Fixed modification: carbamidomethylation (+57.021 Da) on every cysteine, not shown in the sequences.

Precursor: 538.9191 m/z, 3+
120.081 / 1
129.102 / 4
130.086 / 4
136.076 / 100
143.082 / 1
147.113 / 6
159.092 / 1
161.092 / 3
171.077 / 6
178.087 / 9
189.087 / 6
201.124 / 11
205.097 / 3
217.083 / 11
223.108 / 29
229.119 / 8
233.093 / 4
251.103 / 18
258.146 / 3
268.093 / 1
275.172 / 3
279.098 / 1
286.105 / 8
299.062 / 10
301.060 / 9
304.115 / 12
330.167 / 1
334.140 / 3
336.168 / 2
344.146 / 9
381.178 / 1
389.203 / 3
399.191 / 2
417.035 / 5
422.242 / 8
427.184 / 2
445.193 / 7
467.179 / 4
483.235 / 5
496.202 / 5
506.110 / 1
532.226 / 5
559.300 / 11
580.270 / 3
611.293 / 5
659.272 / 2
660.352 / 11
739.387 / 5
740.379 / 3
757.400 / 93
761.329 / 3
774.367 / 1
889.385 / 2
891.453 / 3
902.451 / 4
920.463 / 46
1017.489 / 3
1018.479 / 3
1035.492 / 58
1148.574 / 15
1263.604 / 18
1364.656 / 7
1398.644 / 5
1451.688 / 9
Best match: YSTDIDYPTHFQK - 0.99
Modifications: none; Molecular formula: C74H103N17O24; Mass error: -0.4 ppm; Cleavages seen: 12 of 12; Source protein: Uncharacterized protein LOC113502713 (LOC113502713, A0A7E5WJ53); Location: 109-121; Organism: Trichoplusia ni; Residues the ladder does not order: none
Fragment ions:
imm. Y	136.076
y6	757.400
y8	1035.492
y7	920.463
a2	223.108
y10	1263.604
b2	251.103
y9	1148.574
internal-STD	304.115
internal-DI-CO	201.124
y4	559.300
y5	660.352
internal-TD	217.083
y12	1451.688
internal-DID	344.146
y3	422.242
internal-STD-H2O	286.105
internal-DI	229.119
internal-TDID	445.193
y11	1364.656
internal-ST	189.087
y1	147.113
internal-ST-H2O	171.077
internal-PTHFQ	611.293
internal-PTHF	483.235
y6-H2O	739.387
b2-H2O	233.093
y1-H2O	129.102
y7-H2O	902.451
b4	467.179
y1-NH3	130.086
y6-NH3	740.379
y2-NH3	258.146
internal-ST-CO	161.092
y2	275.172
b3-H2O	334.140
y8-H2O	1017.489
internal-PTH	336.168
imm. F	120.081
internal-DY	279.098
internal-TDI	330.167

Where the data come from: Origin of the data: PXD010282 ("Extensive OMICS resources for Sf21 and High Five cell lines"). The study covers Spodoptera frugiperda and Trichoplusia ni. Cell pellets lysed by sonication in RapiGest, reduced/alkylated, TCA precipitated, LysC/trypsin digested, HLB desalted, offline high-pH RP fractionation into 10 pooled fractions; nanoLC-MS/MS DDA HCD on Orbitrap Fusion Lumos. The sample: strain: High Five; material: cells; extract: tryptic peptides, high pH reversed-phase prefractionated; method: MaxQuant Andromeda peak list, HCD FTMS. Cleavage enzyme: trypsin. The peak lists were processed by MaxQuant, which moves fragments of known charge to their 1+ m/z.